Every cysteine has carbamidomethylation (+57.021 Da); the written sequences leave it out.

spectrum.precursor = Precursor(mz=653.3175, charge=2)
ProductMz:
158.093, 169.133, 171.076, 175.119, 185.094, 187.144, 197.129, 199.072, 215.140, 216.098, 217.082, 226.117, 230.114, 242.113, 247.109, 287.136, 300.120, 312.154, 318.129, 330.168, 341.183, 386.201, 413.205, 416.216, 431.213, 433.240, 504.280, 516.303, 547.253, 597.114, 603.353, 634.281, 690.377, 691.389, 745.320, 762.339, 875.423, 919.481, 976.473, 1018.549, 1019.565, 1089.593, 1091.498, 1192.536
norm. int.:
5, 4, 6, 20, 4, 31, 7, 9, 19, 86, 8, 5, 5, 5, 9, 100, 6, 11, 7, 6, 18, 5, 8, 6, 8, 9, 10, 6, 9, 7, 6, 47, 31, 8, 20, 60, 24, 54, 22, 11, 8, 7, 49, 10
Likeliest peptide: LTDTLQSEQDR 99%
Elemental formula: C52H88N16O23; Error: -0.3 ppm; Cleavages seen: 8 of 10; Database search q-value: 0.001; Source protein: U5 small nuclear ribonucleoprotein, U5 snRNP (THAPSDRAFT_26806, B8BS09); Peptide ends: one end was not made by the enzyme; Order not shown by the fragments: E8-D10
Interpreted peaks:
158.093,y1-17
175.119,y1
187.144,a2
197.129,b2-18
199.072,int TD-18
215.140,b2
216.098,int QS
217.082,int TD
300.120,int TDT-18
312.154,b3-18
318.129,int TDT
330.168,b3
413.205,b4-18
431.213,b4
547.253,y4
634.281,y5
745.320,y6-17
762.339,y6
875.423,y7
976.473,y8
1091.498,y9
1192.536,y10

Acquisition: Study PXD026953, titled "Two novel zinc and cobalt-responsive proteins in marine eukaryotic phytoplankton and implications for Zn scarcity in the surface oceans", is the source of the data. Conditions of this sample: organism: Thalassiosira pseudonana; strain: CCMP1335; material: whole cells; treatment: cobalt added (no zinc); time: log phase; medium: EDTA-buffered trace metal seawater medium. The proteins had been digested by trypsin. The instrument in this experiment was Q Exactive.